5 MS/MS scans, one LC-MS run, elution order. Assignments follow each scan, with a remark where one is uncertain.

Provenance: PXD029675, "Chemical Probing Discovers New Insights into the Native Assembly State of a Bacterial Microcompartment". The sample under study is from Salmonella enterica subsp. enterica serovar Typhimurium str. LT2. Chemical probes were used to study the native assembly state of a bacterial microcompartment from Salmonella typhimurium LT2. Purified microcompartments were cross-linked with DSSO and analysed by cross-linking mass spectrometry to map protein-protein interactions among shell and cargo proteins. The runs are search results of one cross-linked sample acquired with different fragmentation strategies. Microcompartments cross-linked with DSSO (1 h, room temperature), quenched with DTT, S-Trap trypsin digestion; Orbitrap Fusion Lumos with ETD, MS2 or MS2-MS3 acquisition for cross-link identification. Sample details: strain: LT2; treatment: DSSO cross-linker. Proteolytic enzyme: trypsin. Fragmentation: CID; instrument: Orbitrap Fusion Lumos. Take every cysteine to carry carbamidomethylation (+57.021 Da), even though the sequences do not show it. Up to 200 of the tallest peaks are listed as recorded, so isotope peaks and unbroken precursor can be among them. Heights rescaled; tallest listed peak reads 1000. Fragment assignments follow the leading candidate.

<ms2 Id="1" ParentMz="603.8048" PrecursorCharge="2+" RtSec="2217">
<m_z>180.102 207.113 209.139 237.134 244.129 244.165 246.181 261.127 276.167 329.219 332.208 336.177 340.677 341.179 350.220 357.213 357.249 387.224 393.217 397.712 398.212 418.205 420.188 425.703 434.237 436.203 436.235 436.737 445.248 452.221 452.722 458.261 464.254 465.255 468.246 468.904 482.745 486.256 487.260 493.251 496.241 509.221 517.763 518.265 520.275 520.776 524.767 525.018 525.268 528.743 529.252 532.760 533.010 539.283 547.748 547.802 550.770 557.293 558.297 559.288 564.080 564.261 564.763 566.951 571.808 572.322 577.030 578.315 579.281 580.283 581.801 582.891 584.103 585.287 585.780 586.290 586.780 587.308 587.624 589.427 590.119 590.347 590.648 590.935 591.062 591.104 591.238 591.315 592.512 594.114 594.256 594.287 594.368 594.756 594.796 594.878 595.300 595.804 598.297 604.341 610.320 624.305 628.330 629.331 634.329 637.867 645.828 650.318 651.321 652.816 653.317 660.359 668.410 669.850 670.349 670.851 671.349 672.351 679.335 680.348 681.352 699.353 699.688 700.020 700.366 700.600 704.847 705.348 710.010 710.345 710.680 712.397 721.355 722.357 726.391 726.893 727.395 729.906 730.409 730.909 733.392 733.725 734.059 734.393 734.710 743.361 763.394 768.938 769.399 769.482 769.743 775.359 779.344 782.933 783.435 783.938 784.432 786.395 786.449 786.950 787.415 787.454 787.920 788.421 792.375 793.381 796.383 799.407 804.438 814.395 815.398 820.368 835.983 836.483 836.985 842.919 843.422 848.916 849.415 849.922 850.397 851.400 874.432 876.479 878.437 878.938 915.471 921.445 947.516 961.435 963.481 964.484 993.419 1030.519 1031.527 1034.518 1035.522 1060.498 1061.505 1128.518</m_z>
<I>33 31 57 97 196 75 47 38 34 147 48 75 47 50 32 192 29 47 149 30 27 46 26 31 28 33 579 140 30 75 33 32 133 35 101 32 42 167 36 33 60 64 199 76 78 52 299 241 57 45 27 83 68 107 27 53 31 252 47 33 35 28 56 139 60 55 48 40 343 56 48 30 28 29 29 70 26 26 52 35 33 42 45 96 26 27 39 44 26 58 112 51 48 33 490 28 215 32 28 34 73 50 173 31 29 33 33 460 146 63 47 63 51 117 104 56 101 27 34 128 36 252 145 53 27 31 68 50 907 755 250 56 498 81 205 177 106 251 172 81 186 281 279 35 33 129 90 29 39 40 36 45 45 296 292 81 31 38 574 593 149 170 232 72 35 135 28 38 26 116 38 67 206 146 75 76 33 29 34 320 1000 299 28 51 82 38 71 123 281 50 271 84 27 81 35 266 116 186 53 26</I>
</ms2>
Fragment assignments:
ion	m/z
y2+ +VK	246.181
y3+ +M[Oxidation]	393.217
y4+ +A	464.254
y5+ +D	579.281
y6+ +A	650.318
y7+ +A	721.355
y8+ +E	850.397
y8++	425.703
y9+ +I	963.481
y10+ +A	1034.518
y10++	517.763
b3+ +TAA	244.129
b4+ +I	357.213
b5+ +E	486.256
b6+ +A	557.293
b7+ +A	628.330
b8+ +D	743.361
b9+ +A	814.395
b10+ +M[Oxidation]	961.435
b11+ +V	1060.498
b5-H2O+	468.246
b6-H2O+	539.283
b7-H2O+	610.320
b9-H2O+	796.383
a4+	329.219
a5+	458.261
a9+	786.395
p-CH4SO++	571.808
p-H2O++	594.796
y4+ isotope	465.255
b5+ isotope	487.260
y10++ isotope	518.265
b6+ isotope	558.297
y5+ isotope	580.283
p-H2O++ isotope	595.300
p-H2O++ 2nd isotope	595.804
b7+ isotope	629.331
y6+ isotope	651.321
y7+ isotope	722.357
b9+ isotope	815.398
y8+ isotope	851.400
y9+ isotope	964.484
y10+ isotope	1035.522
b11+ isotope	1061.505
Proposed sequence: TAAIEAADAM[Oxidation]VK
Chance of being right: 99%
Calculated monoisotopic mass: 1205.5962 Da | Mass error: -0.9 ppm

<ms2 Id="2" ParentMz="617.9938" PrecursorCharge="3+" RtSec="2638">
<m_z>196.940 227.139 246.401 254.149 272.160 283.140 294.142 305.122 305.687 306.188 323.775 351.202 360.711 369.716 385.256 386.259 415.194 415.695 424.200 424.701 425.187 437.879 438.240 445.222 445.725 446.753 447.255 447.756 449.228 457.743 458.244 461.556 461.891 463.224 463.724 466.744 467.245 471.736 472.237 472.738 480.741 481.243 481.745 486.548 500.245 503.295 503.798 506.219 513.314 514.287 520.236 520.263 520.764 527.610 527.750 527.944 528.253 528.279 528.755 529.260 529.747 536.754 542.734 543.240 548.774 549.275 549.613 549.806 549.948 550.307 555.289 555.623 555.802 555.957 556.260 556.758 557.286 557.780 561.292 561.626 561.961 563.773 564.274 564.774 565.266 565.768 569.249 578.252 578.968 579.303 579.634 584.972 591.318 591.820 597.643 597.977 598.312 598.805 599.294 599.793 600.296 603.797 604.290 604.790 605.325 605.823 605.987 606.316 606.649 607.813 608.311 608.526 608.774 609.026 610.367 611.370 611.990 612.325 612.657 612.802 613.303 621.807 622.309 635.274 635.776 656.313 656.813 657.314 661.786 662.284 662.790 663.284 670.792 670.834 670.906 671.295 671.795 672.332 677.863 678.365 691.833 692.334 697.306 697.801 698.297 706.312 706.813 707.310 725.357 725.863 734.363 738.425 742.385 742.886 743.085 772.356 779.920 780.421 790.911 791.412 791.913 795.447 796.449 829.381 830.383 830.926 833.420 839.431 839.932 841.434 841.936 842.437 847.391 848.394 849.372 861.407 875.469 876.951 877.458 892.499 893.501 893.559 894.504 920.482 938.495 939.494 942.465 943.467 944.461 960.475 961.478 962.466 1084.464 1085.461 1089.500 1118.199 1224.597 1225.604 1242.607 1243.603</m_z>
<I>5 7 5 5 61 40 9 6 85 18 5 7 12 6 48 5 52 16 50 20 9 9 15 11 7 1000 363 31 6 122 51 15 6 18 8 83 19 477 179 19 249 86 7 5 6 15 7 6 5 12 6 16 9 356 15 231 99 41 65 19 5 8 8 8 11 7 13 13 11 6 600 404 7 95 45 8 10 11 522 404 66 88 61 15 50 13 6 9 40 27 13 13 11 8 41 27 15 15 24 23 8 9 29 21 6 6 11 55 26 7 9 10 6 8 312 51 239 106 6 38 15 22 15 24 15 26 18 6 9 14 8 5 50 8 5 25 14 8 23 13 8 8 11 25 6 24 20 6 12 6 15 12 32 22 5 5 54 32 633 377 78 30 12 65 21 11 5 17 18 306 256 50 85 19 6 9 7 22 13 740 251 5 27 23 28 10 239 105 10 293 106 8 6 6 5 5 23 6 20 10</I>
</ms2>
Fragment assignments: none
Proposed sequence: unidentified

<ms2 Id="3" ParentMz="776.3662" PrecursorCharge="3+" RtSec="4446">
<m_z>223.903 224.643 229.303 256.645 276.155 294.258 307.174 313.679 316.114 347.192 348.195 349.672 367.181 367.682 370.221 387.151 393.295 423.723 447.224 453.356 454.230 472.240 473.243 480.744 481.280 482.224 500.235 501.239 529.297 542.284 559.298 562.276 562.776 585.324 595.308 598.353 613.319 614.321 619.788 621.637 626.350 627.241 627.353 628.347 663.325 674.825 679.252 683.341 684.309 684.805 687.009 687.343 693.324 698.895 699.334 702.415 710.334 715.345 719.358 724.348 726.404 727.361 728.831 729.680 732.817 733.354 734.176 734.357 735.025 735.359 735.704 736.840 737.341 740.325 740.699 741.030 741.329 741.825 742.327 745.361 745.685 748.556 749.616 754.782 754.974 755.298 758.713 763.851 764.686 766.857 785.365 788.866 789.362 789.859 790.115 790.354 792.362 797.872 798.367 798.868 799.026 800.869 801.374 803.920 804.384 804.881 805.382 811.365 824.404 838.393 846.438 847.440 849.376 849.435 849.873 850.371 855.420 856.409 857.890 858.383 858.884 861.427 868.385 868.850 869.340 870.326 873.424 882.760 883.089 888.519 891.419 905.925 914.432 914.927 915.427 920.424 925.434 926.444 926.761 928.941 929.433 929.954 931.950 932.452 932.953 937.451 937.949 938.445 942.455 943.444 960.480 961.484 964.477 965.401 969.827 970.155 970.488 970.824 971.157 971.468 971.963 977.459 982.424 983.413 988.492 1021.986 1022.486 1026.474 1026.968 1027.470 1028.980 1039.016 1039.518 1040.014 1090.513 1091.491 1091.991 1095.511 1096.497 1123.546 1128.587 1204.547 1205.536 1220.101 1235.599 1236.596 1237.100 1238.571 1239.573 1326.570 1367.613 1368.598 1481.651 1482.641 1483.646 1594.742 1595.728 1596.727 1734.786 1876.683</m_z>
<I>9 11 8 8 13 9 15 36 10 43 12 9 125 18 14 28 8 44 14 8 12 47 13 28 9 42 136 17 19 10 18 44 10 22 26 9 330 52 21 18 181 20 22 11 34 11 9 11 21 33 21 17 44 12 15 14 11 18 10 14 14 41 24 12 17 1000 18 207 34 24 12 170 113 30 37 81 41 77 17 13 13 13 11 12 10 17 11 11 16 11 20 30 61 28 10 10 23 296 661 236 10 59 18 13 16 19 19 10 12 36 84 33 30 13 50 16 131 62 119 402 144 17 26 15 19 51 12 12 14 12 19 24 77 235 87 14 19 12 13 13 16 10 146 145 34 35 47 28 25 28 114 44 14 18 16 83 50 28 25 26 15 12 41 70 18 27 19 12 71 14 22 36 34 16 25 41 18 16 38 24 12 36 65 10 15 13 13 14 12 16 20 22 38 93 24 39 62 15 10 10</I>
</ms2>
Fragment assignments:
ion	m/z
y2+ +EK	276.155
y3+ +A	347.192
y6+ +P[Oxidation]CI	733.354
y6++	367.181
y7+ +L	846.438
y7++	423.723
y8+ +N	960.480
y8++	480.744
y9+ +Y	1123.546
y9++	562.276
y10+ +D	1238.571
y10++	619.788
y11++ +F	693.324
y12++ +S	736.840
y14++ +GA	800.869
y15++ +N	857.890
y16++ +I	914.432
b4+	387.151
b5+ +I	500.235
b6+ +I	613.319
b7+ +N	727.361
b9+ +GA	855.420
b10+ +S	942.455
b12+ +FD	1204.547
b13+ +Y	1367.613
b14+ +N	1481.651
b15+ +L	1594.742
y6-H2O+	715.345
y11-NH3++	684.805
y13-NH3++	763.851
y14-NH3++	792.362
y15-NH3++	849.376
y16-NH3++	905.925
b5-H2O+	482.224
b6-H2O+	595.308
b7-NH3+	710.334
b9-NH3+	838.393
b10-NH3+	925.434
a5+	472.240
a6+	585.324
AED internal	316.114
y3+ isotope	348.195
y6++ isotope	367.682
a5+ isotope	473.243
b5+ isotope	501.239
y9++ isotope	562.776
b6+ isotope	614.321
y6+ isotope	734.357
y6+ 2nd isotope	735.359
y12++ isotope	737.341
y14++ isotope	801.374
y7+ isotope	847.440
y15-NH3++ isotope	849.873
y15-NH3++ 2nd isotope	850.371
b10-NH3+ isotope	926.444
y8+ isotope	961.484
y10+ isotope	1239.573
Proposed sequence: AAEDIINGASFDYNLP[Oxidation]CIAEK
Chance of being right: 75%

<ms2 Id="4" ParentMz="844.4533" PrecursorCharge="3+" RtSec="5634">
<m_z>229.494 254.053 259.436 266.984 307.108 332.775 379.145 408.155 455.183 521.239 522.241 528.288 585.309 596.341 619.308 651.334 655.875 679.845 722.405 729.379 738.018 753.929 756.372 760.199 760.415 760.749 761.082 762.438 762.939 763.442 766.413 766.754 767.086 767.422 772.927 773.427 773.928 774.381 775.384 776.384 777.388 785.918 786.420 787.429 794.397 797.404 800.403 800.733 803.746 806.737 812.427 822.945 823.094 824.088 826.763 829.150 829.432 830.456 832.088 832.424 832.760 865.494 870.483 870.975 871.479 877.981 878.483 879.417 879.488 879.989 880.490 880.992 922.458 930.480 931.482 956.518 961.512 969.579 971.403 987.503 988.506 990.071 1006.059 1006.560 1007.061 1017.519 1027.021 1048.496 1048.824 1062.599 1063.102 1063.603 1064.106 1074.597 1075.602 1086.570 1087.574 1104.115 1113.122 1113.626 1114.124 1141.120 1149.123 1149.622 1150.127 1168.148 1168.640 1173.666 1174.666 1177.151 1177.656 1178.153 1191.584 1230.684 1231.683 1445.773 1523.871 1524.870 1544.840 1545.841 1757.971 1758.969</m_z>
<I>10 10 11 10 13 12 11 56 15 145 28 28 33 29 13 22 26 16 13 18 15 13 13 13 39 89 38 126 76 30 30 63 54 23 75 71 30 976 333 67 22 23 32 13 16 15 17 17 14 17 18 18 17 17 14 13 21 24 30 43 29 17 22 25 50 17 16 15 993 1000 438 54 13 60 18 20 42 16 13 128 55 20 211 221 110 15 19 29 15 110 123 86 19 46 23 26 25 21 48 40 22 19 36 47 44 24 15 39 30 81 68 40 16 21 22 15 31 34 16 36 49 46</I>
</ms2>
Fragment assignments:
ion	m/z
y2+ +QC	307.108
y3+ +T	408.155
y4+ +L	521.239
y7+ +PGV	774.381
y8+ +R	930.480
y9+ +G	987.503
y10+ +V	1086.570
y12++ +SQ	651.334
y13++ +G	679.845
y14++ +V	729.379
y15++ +L	785.918
y17++ +AL	877.981
y22++	1149.123
y22+++	766.413
b9+	961.512
b10+ +L	1074.597
b11+ +V	1173.666
b12+ +G	1230.684
b14+ +SQ	1445.773
b15+ +V	1544.840
b17+ +GR	1757.971
b17++	879.488
b19++ +PG	956.518
b20++ +V	1006.059
b21++ +L	1062.599
b22++ +T	1113.122
b23++ +Q	1177.151
y7-H2O+	756.372
b17-H2O++	870.483
b22-H2O++	1104.115
b23-H2O++	1168.148
PGVLTQ internal	596.341
y4+ isotope	522.241
y22+++ isotope	766.754
y22+++ 2nd isotope	767.086
y22+++ 3rd isotope	767.422
y7+ isotope	775.384
y7+ 2nd isotope	776.384
y7+ 3rd isotope	777.388
y15++ isotope	786.420
y17++ isotope	878.483
b17++ isotope	879.989
b17++ 2nd isotope	880.490
b17++ 3rd isotope	880.992
y8+ isotope	931.482
y9+ isotope	988.506
b20++ isotope	1006.560
b20++ 2nd isotope	1007.061
b21++ isotope	1063.102
b21++ 2nd isotope	1063.603
b21++ 3rd isotope	1064.106
b10+ isotope	1075.602
y10+ isotope	1087.574
b22++ isotope	1113.626
b22++ 2nd isotope	1114.124
y22++ isotope	1149.622
y22++ 2nd isotope	1150.127
b23-H2O++ isotope	1168.640
b11+ isotope	1174.666
b23++ isotope	1177.656
b23++ 2nd isotope	1178.153
b12+ isotope	1231.683
b17+ isotope	1758.969
Proposed sequence: YAPFNAIALLVGSQVGRPGVLTQC
Chance of being right: 99%
Calculated monoisotopic mass: 2530.3366 Da | Mass error: +0.6 ppm

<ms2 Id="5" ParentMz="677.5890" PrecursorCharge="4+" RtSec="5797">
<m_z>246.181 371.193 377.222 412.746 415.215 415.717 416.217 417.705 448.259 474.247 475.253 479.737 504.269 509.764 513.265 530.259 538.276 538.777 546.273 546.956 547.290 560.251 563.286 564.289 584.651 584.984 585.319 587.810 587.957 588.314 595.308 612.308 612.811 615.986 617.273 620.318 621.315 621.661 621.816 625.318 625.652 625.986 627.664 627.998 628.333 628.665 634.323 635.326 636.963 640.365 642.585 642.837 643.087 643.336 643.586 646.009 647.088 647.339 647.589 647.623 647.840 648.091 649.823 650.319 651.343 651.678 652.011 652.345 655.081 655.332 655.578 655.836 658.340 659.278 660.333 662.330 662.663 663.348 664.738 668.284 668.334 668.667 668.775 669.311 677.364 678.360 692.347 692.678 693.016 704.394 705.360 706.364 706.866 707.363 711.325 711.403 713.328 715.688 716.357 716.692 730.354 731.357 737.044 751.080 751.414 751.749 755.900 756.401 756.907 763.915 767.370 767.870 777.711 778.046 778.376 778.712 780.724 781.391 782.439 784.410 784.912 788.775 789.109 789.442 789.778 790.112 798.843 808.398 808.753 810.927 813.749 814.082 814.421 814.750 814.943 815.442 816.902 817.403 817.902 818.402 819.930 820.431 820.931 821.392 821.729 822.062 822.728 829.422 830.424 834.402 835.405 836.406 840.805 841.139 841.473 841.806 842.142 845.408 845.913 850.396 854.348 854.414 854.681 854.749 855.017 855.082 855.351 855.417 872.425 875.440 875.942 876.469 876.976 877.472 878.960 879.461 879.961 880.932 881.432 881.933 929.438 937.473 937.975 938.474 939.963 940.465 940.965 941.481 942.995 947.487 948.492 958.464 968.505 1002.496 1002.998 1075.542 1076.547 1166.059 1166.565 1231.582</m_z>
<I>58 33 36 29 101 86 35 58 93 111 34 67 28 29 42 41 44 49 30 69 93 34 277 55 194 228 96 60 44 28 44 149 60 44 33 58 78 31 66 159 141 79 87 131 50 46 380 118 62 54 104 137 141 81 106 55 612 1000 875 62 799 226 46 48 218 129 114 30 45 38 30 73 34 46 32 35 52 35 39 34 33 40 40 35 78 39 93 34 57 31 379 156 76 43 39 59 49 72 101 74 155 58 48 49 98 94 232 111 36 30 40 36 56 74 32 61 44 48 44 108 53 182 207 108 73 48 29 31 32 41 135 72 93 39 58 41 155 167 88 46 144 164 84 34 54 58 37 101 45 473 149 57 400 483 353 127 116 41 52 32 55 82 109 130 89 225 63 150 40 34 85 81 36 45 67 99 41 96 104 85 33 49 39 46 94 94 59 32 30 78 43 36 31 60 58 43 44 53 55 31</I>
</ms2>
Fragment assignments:
ion	m/z
y2+ +VK	246.181
y3+ +M	377.222
y4+ +A	448.259
y5+ +D	563.286
y6+ +A	634.323
y7+ +A	705.360
y8+ +E	834.402
y8++	417.705
y9+ +I	947.487
y9++	474.247
y10++ +A	509.764
b16++	845.408
b17++ +A	880.932
b18++ +I	937.473
b23++	1166.059
b24++ +M	1231.582
b17-NH3++	872.425
y5+ isotope	564.289
y6+ isotope	635.326
y7+ isotope	706.364
y7+ 2nd isotope	707.363
y8+ isotope	835.405
y8+ 2nd isotope	836.406
b16++ isotope	845.913
b17++ isotope	881.432
b17++ 2nd isotope	881.933
b18++ isotope	937.975
b18++ 2nd isotope	938.474
y9+ isotope	948.492
b23++ isotope	1166.565
Proposed sequence: MQ[Deamidated]QEALGMVETKGLTAAIEAADAMVK
Chance of being right: 60%
Not ruled out: MQQ[Deamidated]EALGMVETKGLTAAIEAADAMVK (20%)
The doubt is over which residue is modified.